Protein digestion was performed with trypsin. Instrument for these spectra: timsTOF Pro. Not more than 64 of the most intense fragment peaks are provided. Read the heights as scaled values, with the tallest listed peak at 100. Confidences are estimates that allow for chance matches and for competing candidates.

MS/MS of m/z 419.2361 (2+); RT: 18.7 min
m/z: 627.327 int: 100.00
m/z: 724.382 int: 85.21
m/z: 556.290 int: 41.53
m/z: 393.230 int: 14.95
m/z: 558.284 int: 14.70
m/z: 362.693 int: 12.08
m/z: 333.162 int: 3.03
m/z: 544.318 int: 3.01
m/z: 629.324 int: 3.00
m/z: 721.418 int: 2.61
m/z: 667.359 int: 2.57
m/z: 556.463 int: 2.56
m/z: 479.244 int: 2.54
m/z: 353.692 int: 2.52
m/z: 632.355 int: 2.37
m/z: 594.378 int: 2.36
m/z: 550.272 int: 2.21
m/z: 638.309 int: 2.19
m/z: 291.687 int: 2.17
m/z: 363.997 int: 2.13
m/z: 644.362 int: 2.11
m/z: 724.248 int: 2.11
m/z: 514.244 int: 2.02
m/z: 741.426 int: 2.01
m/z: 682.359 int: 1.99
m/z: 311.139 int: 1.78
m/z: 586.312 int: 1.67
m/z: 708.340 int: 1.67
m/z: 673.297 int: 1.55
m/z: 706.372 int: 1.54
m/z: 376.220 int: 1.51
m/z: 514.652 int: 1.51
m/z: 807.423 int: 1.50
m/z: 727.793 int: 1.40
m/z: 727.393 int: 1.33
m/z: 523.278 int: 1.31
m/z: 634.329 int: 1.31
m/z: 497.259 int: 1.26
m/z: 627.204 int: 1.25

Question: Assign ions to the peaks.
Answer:
ion	m/z
y(5)	627.327
y(6)	724.382
y(4)	556.290
y(3)	393.230
y(6)(2+)	362.693
int PAYFA	550.272
int YF	311.139

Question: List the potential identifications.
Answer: IPAYFAR (98%)